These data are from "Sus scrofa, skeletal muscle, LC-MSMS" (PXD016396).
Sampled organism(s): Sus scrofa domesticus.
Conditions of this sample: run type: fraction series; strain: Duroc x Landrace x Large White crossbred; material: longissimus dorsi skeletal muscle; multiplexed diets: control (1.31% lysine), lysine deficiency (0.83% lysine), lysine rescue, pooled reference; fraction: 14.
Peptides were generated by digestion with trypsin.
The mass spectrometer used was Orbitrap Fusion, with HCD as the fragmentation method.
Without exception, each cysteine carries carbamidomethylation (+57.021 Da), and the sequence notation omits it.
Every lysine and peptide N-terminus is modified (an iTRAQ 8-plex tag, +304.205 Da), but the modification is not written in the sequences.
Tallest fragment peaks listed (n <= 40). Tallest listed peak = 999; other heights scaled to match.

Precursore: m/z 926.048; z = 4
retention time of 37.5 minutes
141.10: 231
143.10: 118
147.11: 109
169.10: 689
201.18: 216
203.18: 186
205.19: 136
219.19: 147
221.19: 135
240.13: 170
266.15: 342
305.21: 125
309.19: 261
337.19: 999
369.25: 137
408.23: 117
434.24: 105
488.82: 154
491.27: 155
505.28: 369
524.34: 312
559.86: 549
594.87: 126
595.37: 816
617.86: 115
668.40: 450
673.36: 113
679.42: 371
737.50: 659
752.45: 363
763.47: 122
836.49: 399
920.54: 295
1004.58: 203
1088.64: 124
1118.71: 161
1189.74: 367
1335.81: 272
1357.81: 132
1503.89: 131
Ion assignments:
- 1335.81: y6
- 668.40: y6²⁺
- 1503.89: y8
- 752.45: y8²⁺
- 836.49: y10²⁺
- 920.54: y12²⁺
- 1004.58: y14²⁺
- 737.50: b1
- 369.25: b1²⁺
- 488.82: b4²⁺
- 524.34: b5²⁺
- 1118.71: b6
- 559.86: b6²⁺
- 1189.74: b7
- 595.37: b7²⁺
- 679.42: b9²⁺
- 169.10: internal-PA
- 240.13: internal-PAA
- 337.19: internal-APAP
- 305.21: tag ion
Call: KPAAAAAPAPAPAPAPAPAPAPPKEEK
Probability correct: 0.90
PTMs: only the fixed ones; Elemental formula: C142[13C]28H278N42[15N]4O44; Cleavages seen: 11 of 26; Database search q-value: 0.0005